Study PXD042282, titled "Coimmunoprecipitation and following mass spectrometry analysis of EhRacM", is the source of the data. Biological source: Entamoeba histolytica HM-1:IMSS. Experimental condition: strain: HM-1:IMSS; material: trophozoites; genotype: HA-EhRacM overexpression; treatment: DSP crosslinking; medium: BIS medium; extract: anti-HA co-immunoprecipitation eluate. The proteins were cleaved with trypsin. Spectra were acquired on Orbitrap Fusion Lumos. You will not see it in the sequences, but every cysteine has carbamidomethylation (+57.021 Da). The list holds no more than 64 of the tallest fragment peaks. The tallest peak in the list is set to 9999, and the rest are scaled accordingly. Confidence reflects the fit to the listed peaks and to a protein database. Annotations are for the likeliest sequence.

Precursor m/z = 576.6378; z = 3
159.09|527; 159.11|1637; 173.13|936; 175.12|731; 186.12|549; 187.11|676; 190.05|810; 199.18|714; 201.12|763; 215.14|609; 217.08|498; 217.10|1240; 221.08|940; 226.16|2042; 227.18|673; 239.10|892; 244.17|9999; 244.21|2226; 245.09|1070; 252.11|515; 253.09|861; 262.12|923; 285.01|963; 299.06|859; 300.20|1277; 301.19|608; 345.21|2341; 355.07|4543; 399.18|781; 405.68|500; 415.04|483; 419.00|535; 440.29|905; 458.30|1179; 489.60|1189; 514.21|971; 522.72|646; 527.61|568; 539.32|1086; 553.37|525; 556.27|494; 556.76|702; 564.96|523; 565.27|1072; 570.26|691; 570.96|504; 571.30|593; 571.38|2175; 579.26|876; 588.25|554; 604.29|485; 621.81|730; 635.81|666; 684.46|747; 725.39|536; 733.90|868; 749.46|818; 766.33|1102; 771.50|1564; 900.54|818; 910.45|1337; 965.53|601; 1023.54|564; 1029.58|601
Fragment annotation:
m/z 244.17: y(2) +PK
m/z 345.21: y(3) +T
m/z 458.30: y(4) +L
m/z 571.38: y(5) +L
m/z 684.46: y(6) +I
m/z 771.50: y(7) +S
m/z 900.54: y(8) +E
m/z 1029.58: y(9) +E
m/z 733.90: y(13)++
m/z 489.60: y(13)+++
m/z 527.61: y(14)+++ +N
m/z 262.12: b(2) +FN
m/z 399.18: b(3) +H
m/z 514.21: b(4) +N(deam)
m/z 522.72: b(9)++
m/z 579.26: b(10)++ +I
m/z 635.81: b(11)++ +L
m/z 226.16: y(2)-H2O
m/z 440.29: y(4)-H2O
m/z 553.37: y(5)-H2O
m/z 725.39: y(13)-NH3++
m/z 245.09: b(2)-NH3
m/z 405.68: b(7)-H2O++
m/z 570.26: b(10)-H2O++
m/z 570.96: prec-NH3+++
m/z 173.13: internal SI-CO
m/z 186.12: internal GK
m/z 199.18: internal IL-CO
m/z 201.12: internal SI
m/z 215.14: internal LT
m/z 217.08: internal ES
m/z 227.18: internal IL
m/z 252.11: internal NH
m/z 253.09: internal HN(deam)
Proposed sequence: FNHN(deam)GKEESILLTPK (firm)
Elemental formula: C77H122N20O25 | Monoisotopic mass: 1726.8890 Da | Precursor mass error: +1.5 ppm | Matched intensity: 57% | Backbone bonds with an ion: 12 of 14 | Order taken from the database: G5-K6, P14-K15